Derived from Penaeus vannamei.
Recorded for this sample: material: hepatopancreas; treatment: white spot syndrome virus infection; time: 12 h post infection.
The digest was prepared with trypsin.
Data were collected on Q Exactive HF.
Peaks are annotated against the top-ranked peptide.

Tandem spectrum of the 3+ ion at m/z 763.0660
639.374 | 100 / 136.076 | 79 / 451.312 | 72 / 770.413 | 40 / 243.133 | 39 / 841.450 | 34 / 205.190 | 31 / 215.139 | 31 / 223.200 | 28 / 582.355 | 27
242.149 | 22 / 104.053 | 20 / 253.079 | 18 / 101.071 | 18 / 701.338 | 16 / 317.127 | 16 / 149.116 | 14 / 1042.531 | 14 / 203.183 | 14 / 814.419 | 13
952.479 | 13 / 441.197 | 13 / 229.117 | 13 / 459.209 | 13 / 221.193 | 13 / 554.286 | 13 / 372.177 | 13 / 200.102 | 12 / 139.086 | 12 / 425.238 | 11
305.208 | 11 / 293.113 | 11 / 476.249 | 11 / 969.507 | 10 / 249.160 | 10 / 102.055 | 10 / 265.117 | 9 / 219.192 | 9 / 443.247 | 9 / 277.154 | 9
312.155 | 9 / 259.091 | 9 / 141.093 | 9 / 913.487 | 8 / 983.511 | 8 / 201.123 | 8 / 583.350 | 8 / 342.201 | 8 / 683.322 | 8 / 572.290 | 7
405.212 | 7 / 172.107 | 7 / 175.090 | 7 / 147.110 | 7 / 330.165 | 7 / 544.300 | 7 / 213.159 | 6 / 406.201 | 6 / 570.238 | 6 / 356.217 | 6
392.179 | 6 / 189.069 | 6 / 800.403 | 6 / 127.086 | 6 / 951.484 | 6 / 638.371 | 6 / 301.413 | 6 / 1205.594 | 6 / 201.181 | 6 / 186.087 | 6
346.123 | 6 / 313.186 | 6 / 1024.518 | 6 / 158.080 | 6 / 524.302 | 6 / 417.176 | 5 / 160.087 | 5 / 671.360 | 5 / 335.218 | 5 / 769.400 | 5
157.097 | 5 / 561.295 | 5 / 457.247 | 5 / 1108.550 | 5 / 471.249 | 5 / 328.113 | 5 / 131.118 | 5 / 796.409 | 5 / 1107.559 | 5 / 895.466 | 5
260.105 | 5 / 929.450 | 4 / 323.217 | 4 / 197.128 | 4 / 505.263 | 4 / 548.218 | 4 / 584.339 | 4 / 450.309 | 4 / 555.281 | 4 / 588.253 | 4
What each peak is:
451.312	y1 +K(itraq8)
582.355	y2 +M
639.374	y3 +G
770.413	y4 +M
841.450	y5 +A
969.507	y6 +Q
243.133	b2 +LE
372.177	b3 +E
459.209	b4 +S
572.290	b5 +L
701.338	b6 +E
814.419	b7 +L
913.487	b8 +V
1042.531	b9 +E
1205.594	b10 +Y
952.479	y6-NH3
441.197	b4-H2O
554.286	b5-H2O
683.322	b6-H2O
796.409	b7-H2O
895.466	b8-H2O
1024.518	b9-H2O
215.139	a2
544.300	a5
172.107	int QA-CO
189.069	int MG
200.102	int QA
201.123	int SL
213.159	int LV
229.117	int VE
242.149	int LQ
249.160	int YL-CO
259.091	int EE
260.105	int AMG
265.117	int EY-CO
277.154	int YL
293.113	int EY
312.155	int ESL-H2O
313.186	int LQA
328.113	int EES-H2O
330.165	int ESL
342.201	int ELV
346.123	int EES
356.217	int LEL
392.179	int VEY
405.212	int YLQ
443.247	int SLEL
476.249	int YLQA
505.263	int LVEY
101.071	imm. Q
102.055	imm. E
104.053	imm. M
136.076	imm. Y
Putative peptide: LEESLELVEYLQAMGMK(itraq8) (0.99)
Modifications: an iTRAQ 8-plex tag on K17 | Intensity explained: 69% | Measured neutral mass: 2286.176 Da